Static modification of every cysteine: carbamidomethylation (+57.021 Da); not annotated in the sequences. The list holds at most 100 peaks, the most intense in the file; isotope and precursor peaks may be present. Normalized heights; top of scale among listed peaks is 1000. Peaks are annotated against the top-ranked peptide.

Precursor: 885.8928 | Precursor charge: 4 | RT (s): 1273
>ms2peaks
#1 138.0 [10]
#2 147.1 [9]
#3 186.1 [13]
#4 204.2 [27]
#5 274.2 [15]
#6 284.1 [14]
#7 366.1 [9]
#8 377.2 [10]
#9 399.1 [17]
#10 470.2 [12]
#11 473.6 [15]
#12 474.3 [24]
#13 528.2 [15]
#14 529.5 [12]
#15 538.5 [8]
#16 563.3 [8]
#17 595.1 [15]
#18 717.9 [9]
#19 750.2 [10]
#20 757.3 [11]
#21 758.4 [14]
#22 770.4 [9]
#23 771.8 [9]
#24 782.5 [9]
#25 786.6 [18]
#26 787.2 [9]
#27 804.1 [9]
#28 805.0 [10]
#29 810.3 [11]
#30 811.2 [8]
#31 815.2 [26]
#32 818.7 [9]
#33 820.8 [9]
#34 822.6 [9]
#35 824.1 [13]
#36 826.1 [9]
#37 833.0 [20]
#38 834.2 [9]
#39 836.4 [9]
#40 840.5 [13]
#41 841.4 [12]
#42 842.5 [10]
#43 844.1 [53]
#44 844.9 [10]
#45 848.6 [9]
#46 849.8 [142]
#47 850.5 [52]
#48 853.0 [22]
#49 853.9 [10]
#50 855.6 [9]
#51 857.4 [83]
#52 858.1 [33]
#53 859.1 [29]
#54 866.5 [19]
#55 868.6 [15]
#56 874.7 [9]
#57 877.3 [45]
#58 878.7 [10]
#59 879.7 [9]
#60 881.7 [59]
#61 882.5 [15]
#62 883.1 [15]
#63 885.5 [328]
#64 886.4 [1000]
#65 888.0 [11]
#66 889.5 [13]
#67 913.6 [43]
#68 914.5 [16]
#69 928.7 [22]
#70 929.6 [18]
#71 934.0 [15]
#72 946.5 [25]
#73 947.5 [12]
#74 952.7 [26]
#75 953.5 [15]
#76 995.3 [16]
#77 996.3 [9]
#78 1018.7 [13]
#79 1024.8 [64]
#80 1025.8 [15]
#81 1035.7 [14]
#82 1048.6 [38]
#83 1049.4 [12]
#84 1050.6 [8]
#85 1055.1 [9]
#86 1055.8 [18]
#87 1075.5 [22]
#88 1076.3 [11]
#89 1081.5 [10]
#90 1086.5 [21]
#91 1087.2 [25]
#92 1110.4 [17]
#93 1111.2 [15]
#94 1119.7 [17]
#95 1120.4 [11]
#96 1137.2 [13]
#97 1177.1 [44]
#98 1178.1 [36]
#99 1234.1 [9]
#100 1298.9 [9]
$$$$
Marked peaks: {"147.1": "y1", "377.2": "y3", "563.3": "y5", "889.5": "y8", "946.5": "y9", "1075.5": "y10", "538.5": "y10^2", "1024.8": "y30^3", "284.1": "b3", "399.1": "b4", "470.2": "b5", "757.3": "b8", "849.8": "b17^2", "913.6": "b19^2", "1055.1": "b22^2", "1119.7": "b23^2", "1177.1": "b24^2", "881.7": "parent-H2O^4", "947.5": "y9 iso1", "1076.3": "y10 iso1"}
Peptide call: DPADASEAHESSSRGEAGAPGEEDIQ[Deamidated]GPTKADTEK (fairly high)
Precursor error: +0.4 ppm | Share of listed intensity explained: 17% | Bonds covered: 15 of 34 | Source protein: Secretogranin-1 (CHGB, P05060) | Protein positions: 88-122 | Taxon: Homo sapiens | Neutral mass: 3539.542 Da | Order not fixed by the main ion series: D1-A3, S6-A8, H9-A17, G18-A19, P20-E22, P28-K30, A31-D32, T33-E34

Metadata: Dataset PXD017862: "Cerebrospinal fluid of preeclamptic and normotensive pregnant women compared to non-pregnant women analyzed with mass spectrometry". The material is from Homo sapiens. The sample was digested using trypsin. Data were collected with HCD fragmentation on Orbitrap Fusion Lumos. Fragment masses are of low resolution, good to about 0.5 m/z.